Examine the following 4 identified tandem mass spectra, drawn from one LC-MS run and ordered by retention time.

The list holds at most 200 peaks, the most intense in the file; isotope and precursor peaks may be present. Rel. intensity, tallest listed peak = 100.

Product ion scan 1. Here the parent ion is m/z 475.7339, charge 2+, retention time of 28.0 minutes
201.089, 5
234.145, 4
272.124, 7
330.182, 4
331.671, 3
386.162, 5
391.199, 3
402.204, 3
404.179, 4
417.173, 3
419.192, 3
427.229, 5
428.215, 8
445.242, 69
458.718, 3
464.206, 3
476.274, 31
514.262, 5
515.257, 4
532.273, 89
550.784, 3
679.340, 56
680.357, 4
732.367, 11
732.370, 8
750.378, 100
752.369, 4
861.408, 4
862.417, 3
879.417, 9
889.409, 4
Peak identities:
m/z 201.09: b2
m/z 234.15: y2
m/z 272.12: b3
m/z 330.18: y3-H2O
m/z 391.20: a4
m/z 419.19: b4
m/z 427.23: y4-H2O
m/z 428.22: y4-NH3
m/z 445.24: y4
m/z 514.26: y5-H2O
m/z 532.27: y5
m/z 679.34: y6
m/z 732.37: y7-H2O
m/z 750.38: y7
m/z 861.41: y8-H2O
m/z 862.42: y8-H2O+i
m/z 879.42: y8
Best candidate: AEAFSPNSK
Conf.: high, 99%
Backbone bonds with an ion: 6 of 8

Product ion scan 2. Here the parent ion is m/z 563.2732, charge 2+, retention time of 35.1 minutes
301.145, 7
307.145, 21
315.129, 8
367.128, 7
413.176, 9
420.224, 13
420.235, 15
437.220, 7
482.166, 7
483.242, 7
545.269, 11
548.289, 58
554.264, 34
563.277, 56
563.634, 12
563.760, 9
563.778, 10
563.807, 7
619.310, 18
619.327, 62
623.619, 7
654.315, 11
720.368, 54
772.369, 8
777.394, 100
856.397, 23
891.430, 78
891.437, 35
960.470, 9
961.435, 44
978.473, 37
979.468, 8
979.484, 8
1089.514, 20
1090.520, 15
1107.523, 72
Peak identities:
m/z 307.15: y2
m/z 420.22: y3
m/z 437.22: y9-H2O^2
m/z 548.29: y5
m/z 554.26: p-H2O^2
m/z 563.28: p^2
m/z 563.78: p^2+i
m/z 619.33: y6
m/z 720.37: y7
m/z 777.39: y8
m/z 891.44: y9
m/z 960.47: y10-H2O
m/z 961.44: b10-H2O
m/z 978.47: y10
m/z 979.47: y10+i
m/z 979.48: y10+i
Best candidate: FSNGTAGALC[+57.0215]K
Conf.: high, 99%
Backbone bonds with an ion: 8 of 10

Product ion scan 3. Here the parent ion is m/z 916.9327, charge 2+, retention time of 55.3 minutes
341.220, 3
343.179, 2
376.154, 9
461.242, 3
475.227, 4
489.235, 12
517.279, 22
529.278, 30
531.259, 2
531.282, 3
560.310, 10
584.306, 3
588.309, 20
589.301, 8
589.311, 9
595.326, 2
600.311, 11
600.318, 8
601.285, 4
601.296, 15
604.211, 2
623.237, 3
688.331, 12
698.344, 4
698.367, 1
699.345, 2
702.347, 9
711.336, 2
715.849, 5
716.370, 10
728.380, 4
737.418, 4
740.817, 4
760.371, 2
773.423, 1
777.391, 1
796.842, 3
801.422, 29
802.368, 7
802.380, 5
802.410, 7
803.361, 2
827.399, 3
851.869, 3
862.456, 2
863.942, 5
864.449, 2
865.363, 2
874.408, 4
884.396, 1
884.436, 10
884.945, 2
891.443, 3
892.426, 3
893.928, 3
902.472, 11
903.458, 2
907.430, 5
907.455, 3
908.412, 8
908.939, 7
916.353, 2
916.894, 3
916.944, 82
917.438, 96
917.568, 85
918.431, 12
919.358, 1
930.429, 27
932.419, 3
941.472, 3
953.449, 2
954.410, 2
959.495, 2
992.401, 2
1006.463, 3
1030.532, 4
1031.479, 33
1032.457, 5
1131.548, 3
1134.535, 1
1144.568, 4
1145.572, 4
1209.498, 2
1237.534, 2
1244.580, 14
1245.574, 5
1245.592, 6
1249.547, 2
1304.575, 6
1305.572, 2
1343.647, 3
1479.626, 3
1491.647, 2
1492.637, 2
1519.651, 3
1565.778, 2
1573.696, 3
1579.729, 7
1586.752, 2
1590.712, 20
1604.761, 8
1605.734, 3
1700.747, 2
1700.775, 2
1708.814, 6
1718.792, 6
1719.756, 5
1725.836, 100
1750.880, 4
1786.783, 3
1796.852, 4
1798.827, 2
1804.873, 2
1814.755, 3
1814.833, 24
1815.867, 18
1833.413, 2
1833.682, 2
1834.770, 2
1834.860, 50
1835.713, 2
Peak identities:
m/z 376.15: b3
m/z 461.24: a4
m/z 475.23: internal DM[+15.9949]LV
m/z 489.24: b4
m/z 560.31: a5
m/z 588.31: b5
m/z 589.31: b5+i
m/z 601.30: y5
m/z 688.33: y6
m/z 702.35: b6
m/z 737.42: b7-CH4SO
m/z 773.42: a7
m/z 801.42: b7
m/z 802.37: y7
m/z 802.38: y15^2
m/z 902.47: b8
m/z 907.43: p-H2O^2
m/z 930.43: y9
m/z 941.47: b9-H2O
m/z 959.50: b9
m/z 1030.53: b10
m/z 1031.48: y10
m/z 1144.57: b11
m/z 1145.57: b11+i
m/z 1244.58: y12
m/z 1245.57: y12+i
m/z 1245.59: y12+i
m/z 1343.65: y13
m/z 1586.75: b15
m/z 1700.78: y16-H2O
m/z 1718.79: y16
Best candidate: IDM[+15.9949]LVNVTGANSPEEAR isolated at M+1
Conf.: fairly high, 90%
Backbone bonds with an ion: 13 of 16

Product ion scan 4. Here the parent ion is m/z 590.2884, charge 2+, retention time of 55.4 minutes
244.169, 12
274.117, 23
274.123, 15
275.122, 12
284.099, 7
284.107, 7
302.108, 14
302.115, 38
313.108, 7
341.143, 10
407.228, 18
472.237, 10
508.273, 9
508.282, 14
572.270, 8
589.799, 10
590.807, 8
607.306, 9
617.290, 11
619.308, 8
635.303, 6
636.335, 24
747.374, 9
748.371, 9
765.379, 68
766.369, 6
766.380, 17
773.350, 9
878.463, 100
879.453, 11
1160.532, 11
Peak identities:
m/z 244.17: y2
m/z 274.12: a2
m/z 284.10: b2-H2O
m/z 302.12: b2
m/z 407.23: y3
m/z 508.27: y4
m/z 619.31: y5-NH3
m/z 636.34: y5
m/z 747.37: y6-H2O
m/z 765.38: y6
m/z 766.38: y6+i
m/z 773.35: b6
m/z 878.46: y7
Best candidate: DWIEQTYPK
Conf.: high, 99%
Backbone bonds with an ion: 6 of 8

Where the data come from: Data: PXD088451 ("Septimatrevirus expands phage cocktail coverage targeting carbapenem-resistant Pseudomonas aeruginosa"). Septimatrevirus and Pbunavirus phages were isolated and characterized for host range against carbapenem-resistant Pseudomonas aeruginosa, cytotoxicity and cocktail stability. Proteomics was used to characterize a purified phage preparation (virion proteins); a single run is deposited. The protease here was trypsin. Instrument = timsTOF HT.